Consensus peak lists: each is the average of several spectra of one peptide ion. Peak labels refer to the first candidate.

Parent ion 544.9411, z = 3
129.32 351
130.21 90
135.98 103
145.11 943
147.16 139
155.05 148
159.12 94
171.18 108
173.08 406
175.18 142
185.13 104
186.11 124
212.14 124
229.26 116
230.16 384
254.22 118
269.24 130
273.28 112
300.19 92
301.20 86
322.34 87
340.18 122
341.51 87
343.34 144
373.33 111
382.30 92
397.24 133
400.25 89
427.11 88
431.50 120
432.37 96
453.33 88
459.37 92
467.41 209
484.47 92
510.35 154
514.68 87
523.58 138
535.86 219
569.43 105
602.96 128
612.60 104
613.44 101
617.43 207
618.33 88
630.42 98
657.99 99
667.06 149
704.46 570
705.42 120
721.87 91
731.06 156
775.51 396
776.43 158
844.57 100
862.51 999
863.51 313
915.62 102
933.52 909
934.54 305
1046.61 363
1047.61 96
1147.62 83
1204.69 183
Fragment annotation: [(175.18, "y1 +R"), (322.34, "y2 +F"), (459.37, "y3 +H"), (617.43, "y5 +AS"), (704.46, "y6 +S"), (775.51, "y7 +A"), (862.51, "y8 +S"), (933.52, "y9 +A"), (467.41, "y9(2+)"), (1046.61, "y10 +L"), (1147.62, "y11 +T"), (1204.69, "y12 +G"), (602.96, "y12(2+)"), (667.06, "y14(2+) +GA"), (731.06, "y16(2+) +GA"), (173.08, "b2 +TA"), (230.16, "b3 +G"), (212.14, "b3-18"), (569.43, "b8-18"), (145.11, "a2"), (618.33, "y5 M+1"), (705.42, "y6 M+1"), (776.43, "y7 M+1"), (863.51, "y8 M+1"), (934.54, "y9 M+1"), (1047.61, "y10 M+1")]
Putative IDs:
1. TAGAGAGTLASASASHFR, confident
Modifications: none | Formula: C68H109N23O24 | Calculated monoisotopic mass: 1631.8016 Da | Explained intensity: 63% | Backbone bonds with an ion: 14 of 17

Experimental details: In terms of species, the sample is from Zea mays. The data were collected using HCD fragmentation. Expect fragment mass errors of up to 0.5 m/z.